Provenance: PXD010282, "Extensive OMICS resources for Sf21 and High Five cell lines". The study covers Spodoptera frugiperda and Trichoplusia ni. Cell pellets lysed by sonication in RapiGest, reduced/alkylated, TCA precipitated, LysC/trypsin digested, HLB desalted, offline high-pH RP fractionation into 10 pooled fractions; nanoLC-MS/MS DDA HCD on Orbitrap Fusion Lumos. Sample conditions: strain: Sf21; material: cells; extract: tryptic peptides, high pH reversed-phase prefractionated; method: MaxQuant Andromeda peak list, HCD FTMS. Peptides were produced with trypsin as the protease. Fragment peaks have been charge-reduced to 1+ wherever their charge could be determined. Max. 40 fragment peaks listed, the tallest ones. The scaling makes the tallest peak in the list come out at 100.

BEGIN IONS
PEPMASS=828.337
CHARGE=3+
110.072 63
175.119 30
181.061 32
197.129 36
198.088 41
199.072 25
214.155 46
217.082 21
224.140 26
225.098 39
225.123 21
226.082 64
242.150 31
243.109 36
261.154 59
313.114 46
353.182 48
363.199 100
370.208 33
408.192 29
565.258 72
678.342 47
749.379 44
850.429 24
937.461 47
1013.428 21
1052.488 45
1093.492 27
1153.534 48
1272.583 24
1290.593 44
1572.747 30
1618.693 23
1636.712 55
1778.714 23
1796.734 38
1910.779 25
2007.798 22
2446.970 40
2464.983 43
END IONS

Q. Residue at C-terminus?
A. R (arginine).

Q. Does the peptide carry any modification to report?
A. Yes. On the peptide: carbamidomethylation on C7.

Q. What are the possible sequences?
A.
1. QNSENNC[+57.0215]GSSDHTDSTALSDTSR, high

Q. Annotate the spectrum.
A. imm(H) 110.072, y1 175.119, internal SE-H2O 199.072, internal SE 217.082, b2-H2O 225.098, b2-NH3 226.082, b2 243.109, b3-NH3 313.114, y3 363.199, y5 565.258, y6 678.342, y7 749.379, y8 850.429, y9 937.461, y10 1052.488, y11 1153.534, y12-H2O 1272.583, y12 1290.593, y16-H2O 1618.693, y16 1636.712, y17-H2O 1778.714, y17 1796.734, y18 1910.779, y19-NH3 2007.798

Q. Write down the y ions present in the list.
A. y1, y3, y5, y6, y7, y8, y9, y10, y11, y12, y16, y17 and y18.

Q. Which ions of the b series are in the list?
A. b2.

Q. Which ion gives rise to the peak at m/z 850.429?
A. The ion observed at m/z 850.429 is y8. It represents the last 8 residues (TALSDTSR), charge 1+.

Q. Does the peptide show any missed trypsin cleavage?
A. Missed cleavages: none.